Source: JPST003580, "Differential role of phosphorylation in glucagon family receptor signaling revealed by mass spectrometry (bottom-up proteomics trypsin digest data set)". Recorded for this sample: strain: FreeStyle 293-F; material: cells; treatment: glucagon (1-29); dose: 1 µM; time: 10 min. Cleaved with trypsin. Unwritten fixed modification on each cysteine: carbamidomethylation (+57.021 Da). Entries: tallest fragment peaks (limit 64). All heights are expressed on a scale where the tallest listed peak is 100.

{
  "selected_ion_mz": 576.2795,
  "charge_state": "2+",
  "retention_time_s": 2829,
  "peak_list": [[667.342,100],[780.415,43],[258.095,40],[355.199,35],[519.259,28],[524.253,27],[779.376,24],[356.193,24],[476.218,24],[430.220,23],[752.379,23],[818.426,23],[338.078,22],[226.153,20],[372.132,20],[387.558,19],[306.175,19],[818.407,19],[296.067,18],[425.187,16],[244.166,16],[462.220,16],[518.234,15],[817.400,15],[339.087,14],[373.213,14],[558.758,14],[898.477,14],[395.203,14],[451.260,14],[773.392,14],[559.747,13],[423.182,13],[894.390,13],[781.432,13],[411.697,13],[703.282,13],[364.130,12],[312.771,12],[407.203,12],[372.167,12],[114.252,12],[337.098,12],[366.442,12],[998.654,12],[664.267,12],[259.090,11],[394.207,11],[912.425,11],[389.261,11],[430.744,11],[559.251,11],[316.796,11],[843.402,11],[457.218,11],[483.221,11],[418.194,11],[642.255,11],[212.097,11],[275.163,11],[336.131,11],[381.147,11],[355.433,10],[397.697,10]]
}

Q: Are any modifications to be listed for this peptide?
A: No, nothing to report.

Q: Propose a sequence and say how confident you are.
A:
1. NPCIFFEPK, fairly high, 95%

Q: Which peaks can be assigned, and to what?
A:
| m/z | ion |
|---|---|
| 226.153 | y2-H2O |
| 244.166 | y2 |
| 355.199 | y3-H2O |
| 372.132 | b3 |
| 373.213 | y3 |
| 462.220 | y7-NH3++ |
| 519.259 | y8++ |
| 667.342 | y5 |
| 780.415 | y6 |